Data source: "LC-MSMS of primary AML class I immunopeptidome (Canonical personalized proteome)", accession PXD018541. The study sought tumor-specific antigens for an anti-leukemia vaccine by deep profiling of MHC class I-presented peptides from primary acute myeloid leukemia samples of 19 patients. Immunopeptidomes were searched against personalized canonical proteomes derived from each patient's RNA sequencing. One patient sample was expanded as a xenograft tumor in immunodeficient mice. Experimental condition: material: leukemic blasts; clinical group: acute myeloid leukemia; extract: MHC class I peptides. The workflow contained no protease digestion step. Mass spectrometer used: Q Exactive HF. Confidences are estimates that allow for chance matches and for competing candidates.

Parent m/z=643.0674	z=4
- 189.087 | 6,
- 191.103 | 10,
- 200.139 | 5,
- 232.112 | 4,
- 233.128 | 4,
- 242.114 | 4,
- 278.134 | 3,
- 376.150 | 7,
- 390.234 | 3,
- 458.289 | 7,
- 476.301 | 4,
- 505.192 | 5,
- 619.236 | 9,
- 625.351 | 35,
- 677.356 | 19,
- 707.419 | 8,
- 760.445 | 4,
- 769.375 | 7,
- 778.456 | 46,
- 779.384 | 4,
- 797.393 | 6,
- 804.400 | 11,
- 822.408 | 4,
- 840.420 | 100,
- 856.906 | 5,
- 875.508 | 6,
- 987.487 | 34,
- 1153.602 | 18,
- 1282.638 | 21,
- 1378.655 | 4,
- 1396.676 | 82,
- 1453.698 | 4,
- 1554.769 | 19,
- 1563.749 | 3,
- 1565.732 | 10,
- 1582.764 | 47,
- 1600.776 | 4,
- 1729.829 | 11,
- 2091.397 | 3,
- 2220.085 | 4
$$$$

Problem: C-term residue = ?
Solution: Alanine, symbol A.

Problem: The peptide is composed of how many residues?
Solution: Number of residues: 22.

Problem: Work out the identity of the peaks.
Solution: 191.103: y2 +TA, 278.134: y3 +S, 677.356: y7, 840.420: y8 +Y, 987.487: y9 +F, 200.139: b2 +AK, 707.419: b6, 778.456: b7 +A, 875.508: b8 +P, 1153.602: b10 +YD, 1282.638: b11 +E, 1396.676: b12 +N, 1582.764: b13 +W, 1729.829: b14 +F, 822.408: y8-H2O, 760.445: b7-H2O, 1565.732: b13-NH3, 856.906: b14-NH3^2+, 1554.769: a13, 189.087: internal-ST, 376.150: internal-PYD, 505.192: internal-PYDE, 619.236: internal-PYDEN

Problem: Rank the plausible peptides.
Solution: AKHKELAPYDENWFYTRAASTA
ID confidence: almost certain
Could also be: none found

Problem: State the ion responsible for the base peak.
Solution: The signal at m/z 840.420 is annotated y8: the last 8 residues (YTRAASTA), charge 1+.

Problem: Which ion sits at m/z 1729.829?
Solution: m/z 1729.829, ion b14, the first 14 residues (AKHKELAPYDENWF), charge 1+.

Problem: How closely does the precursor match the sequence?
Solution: The calculated value is m/z 643.0672, and the resulting error is +0.3 ppm.

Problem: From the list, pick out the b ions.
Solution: b2, b6, b7, b8, b10, b11, b12, b13 and b14.